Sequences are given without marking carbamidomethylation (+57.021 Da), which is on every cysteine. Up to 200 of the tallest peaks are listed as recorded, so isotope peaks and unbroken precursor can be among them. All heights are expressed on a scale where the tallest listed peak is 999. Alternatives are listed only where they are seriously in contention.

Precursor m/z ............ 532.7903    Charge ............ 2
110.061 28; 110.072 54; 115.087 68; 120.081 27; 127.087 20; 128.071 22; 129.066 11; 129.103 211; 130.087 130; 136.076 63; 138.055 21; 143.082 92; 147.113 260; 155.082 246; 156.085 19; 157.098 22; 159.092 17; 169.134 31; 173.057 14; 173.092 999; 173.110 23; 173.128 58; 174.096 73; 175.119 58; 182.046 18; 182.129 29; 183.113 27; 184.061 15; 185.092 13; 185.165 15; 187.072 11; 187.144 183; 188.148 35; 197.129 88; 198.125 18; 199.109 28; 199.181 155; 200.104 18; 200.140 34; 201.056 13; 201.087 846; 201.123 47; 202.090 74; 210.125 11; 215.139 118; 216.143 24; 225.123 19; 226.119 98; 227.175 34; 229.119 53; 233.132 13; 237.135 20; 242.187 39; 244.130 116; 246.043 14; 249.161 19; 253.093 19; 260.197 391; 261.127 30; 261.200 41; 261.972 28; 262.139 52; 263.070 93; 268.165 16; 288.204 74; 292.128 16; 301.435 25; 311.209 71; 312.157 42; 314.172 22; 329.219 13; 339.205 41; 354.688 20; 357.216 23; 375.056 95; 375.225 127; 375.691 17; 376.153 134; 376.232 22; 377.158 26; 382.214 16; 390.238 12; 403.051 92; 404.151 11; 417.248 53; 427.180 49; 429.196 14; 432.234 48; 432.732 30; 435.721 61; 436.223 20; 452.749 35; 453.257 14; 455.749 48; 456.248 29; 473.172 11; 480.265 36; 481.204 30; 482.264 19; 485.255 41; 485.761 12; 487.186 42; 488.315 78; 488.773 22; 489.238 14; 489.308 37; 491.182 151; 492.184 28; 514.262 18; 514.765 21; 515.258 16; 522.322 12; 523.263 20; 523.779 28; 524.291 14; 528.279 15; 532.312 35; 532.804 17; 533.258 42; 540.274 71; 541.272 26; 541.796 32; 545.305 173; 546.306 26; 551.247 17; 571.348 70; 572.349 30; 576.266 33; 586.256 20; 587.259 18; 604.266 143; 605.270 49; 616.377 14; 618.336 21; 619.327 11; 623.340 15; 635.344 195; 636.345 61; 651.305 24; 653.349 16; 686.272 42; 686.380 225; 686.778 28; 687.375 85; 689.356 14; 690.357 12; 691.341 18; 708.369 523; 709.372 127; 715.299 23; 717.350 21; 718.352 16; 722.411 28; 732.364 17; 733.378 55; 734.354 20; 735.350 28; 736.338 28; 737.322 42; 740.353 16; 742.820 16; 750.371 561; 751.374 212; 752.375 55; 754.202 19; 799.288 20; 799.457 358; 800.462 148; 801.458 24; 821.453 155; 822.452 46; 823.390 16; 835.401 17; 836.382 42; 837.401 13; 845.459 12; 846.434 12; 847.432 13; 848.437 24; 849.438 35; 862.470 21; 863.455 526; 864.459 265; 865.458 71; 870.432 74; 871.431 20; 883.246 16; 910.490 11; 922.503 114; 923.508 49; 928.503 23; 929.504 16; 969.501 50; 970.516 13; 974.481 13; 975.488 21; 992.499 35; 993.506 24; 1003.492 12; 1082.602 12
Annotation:
y1 +R	175.119
y2 +L	288.204
y3 +E	417.248
y4 +Q	545.305
y5 +Y	708.369
y5++	354.688
y6 +L	821.453
y7 +T	922.503
b2 +AA	143.082
b3 +T	244.130
b4 +L	357.216
y4-NH3	528.279
y5-NH3	691.341
y7-H2O++	452.749
b3-H2O	226.119
b4-H2O	339.205
a2	115.087
a4	329.219
immonium Y	136.076
y4 isotope	546.306
y5 isotope	709.372
y6 isotope	822.452
y7 isotope	923.508
Possible sequences:
- AATLYQELR (prob. 99%)
Theoretical neutral mass: 1063.5662 Da
Precursor error: -0.2 ppm
Cleavages seen: 7 of 8
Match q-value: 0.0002
Protein: Mannosyl-oligosaccharide glucosidase isoform X1 (mogs, A0AC58JCS0)
Location: 784-792
Protein's organism: Danio rerio
Residues whose order the peaks leave open: none
Probably mixed in: AEIDM[+15.9949]LDIK, 2+, precursor 532.27. Ions: y1 147.113, b2 201.087, y2 260.197, b3 314.172, y3 375.225, b4 429.196, y5 635.344, y6 750.371, y7 863.455, y8 992.499

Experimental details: The biological source of the sample is Danio rerio. Experimental condition: material: gastrointestinal tract. Proteolysis: trypsin. Instrument: Q Exactive HF; fragmentation: HCD.